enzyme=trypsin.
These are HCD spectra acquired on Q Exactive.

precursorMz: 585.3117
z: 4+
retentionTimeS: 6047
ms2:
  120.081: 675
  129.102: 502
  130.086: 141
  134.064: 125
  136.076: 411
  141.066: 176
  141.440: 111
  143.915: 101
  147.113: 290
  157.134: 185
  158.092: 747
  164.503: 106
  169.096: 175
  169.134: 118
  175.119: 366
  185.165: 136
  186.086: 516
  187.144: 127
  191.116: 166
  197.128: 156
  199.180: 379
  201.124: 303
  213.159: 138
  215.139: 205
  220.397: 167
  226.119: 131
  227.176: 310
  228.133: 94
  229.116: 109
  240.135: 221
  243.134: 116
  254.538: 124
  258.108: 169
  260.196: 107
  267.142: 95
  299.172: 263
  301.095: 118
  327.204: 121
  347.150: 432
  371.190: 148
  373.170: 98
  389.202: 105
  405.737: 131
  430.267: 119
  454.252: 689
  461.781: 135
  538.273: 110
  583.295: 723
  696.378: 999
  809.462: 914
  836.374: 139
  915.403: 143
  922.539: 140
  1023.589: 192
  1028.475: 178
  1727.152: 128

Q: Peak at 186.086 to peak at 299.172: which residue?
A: Here the gap is 113.086, a match for leucine or isoleucine (L/I) with its residue mass of 113.084.

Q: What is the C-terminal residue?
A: Arginine, symbol R.

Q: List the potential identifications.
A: NAIEEDKDILSSTIILEHAAR (confident)

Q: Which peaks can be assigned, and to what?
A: a2 at 158.092, y1 at 175.119, b2 at 186.086, internal TI-CO at 187.144, internal TI-H2O at 197.128, internal IL-CO at 199.180, internal LS at 201.124, internal TI at 215.139, internal IL at 227.176, internal DI at 229.116, internal IE at 243.134, b3 at 299.172, internal EDK at 373.170, internal LSST at 389.202, y4 at 454.252, y8²⁺ at 461.781, y5 at 583.295, y6 at 696.378, y7 at 809.462, b8 at 915.403, y8 at 922.539, y9 at 1023.589, b9 at 1028.475

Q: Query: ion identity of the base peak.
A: What appears at m/z 696.378 is y6, namely the last 6 residues (LEHAAR), charge 1+.

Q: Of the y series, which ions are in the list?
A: y1, y4, y5, y6, y7, y8 and y9.